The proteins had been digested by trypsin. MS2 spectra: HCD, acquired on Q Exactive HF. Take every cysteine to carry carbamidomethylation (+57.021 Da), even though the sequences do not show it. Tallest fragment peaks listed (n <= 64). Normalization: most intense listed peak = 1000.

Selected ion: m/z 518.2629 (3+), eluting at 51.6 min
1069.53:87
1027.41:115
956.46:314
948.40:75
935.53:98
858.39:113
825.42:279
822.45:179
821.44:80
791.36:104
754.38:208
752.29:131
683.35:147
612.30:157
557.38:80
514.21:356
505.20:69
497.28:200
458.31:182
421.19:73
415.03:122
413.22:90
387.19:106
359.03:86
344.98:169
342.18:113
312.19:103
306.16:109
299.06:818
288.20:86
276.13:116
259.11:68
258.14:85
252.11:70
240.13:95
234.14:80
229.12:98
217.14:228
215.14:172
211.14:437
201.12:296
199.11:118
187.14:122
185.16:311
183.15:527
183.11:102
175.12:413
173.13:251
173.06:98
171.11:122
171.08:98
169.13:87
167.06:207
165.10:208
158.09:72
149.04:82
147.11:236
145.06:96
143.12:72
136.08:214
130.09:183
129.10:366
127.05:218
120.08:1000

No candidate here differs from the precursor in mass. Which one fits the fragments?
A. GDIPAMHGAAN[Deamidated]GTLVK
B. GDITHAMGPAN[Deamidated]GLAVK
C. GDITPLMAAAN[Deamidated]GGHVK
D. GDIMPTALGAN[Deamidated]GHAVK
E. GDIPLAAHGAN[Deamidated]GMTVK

Select C (GDITPLMAAAN[Deamidated]GGHVK). The b and y ion matches total 2 for A, 3 for B, 10 for C, 3 for D and 2 for E.

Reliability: 99%
Ions assigned:
129.10  y1-H2O
956.46  y10
825.42  y9
147.11  y1
754.38  y8
497.28  y5
130.09  y1-NH3
612.30  y6
683.35  y7
342.18  internal-PLM
387.19  b4
312.19  internal-ITP
173.06  b2
145.06  a2
413.22  y9++
258.14  a3
252.11  internal-GGH